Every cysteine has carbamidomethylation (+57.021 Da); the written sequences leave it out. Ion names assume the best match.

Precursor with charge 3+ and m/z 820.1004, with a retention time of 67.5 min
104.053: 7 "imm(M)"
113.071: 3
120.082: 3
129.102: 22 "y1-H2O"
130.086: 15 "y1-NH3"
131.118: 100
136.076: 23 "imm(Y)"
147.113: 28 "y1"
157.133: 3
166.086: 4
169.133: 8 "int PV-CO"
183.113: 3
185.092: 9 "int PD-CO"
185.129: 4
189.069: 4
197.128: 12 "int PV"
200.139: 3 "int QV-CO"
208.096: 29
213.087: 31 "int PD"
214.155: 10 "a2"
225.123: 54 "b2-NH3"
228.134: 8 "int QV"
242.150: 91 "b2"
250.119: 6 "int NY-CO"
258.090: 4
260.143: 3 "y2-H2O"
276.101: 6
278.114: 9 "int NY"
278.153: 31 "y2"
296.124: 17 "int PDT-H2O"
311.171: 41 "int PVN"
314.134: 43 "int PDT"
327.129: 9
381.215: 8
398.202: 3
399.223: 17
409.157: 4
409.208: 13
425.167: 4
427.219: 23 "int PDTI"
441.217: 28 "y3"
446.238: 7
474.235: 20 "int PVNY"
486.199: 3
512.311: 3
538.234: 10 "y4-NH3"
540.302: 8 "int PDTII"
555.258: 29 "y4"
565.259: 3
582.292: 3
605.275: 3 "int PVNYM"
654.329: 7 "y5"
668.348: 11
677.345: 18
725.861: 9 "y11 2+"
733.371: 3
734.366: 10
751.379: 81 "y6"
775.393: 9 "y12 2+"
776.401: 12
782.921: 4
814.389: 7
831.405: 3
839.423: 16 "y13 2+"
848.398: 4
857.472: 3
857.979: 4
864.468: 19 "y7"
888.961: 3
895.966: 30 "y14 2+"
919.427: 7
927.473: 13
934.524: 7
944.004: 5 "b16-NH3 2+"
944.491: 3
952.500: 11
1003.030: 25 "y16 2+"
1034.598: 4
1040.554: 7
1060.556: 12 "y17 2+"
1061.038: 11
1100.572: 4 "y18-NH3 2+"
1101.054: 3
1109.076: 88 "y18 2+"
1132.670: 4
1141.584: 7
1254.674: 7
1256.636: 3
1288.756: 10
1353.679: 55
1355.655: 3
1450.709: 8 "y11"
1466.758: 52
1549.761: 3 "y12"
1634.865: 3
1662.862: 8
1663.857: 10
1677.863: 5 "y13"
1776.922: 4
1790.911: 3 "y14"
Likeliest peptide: IQPDTIIQVWREDIPVNYMK, 0.99
Formula: C112H176N28O32S; Matched intensity: 62%; Cleavages seen: 14 of 19; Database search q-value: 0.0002; Taxon: Homo sapiens; Precursor neutral mass: 2457.279 Da; Order not shown by the fragments: I1-Q2, T5-I6, W10-D13

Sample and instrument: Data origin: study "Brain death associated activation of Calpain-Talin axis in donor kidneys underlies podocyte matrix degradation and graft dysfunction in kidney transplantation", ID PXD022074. Sample: Homo sapiens. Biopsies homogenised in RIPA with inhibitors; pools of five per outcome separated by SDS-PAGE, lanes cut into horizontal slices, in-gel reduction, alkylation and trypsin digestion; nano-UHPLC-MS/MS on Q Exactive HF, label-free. The sample: run type: fraction series; material: kidney cortex biopsy, pooled; fraction: gel slice 13. The peptides result from digestion with trypsin. The instrument was Q Exactive HF.